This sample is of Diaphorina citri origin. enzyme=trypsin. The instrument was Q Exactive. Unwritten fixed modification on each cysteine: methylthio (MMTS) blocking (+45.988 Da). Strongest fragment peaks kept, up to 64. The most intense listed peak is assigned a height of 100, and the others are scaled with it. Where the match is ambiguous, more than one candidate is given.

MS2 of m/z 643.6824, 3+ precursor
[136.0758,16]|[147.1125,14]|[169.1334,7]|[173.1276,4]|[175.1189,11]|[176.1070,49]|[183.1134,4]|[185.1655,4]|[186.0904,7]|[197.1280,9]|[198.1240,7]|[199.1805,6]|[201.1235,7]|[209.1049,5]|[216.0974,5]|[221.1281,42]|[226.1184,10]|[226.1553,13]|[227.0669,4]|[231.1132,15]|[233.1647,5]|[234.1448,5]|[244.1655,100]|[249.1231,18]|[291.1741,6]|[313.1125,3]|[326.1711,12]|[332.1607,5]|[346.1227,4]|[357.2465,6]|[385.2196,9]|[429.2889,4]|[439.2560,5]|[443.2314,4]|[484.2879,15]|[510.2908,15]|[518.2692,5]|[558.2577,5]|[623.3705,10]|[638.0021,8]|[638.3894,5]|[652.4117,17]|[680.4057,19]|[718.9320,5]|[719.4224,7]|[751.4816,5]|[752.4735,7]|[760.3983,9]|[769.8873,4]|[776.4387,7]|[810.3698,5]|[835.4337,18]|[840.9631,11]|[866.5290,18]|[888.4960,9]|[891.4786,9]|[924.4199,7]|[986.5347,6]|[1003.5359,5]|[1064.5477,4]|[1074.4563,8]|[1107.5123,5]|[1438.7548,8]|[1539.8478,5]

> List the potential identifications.
1) FTEDSQNLKPVEIAIPK	0.99

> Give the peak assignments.
y(1) = 147.11, internal-PV-CO = 169.13, internal-PV = 197.13, internal-SQ = 216.10, a(2) = 221.13, y(2)-H2O = 226.16, b(2)-H2O = 231.11, y(2) = 244.17, b(2) = 249.12, internal-PVE = 326.17, internal-TED = 346.12, y(3) = 357.25, internal-PVEI = 439.26, internal-QNLK = 484.29, internal-PVEIA = 510.29, internal-PVEIAI = 623.37, precursor-NH3+++ = 638.00, y(6)-H2O = 652.41, y(13)++ = 718.93, y(7)-H2O = 751.48, y(14)++ = 776.44, y(15)++ = 840.96, y(8) = 866.53, y(16)++ = 891.48

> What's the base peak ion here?
The peak at m/z 244.1655 is assigned to y(2), which represents the last 2 residues (PK), charge 1+.

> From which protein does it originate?
LOW QUALITY PROTEIN: serine protease inhibitor 88Ea-like (LOC103508342, A0A3Q0IR78), residues 299 to 315.

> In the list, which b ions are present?
b2.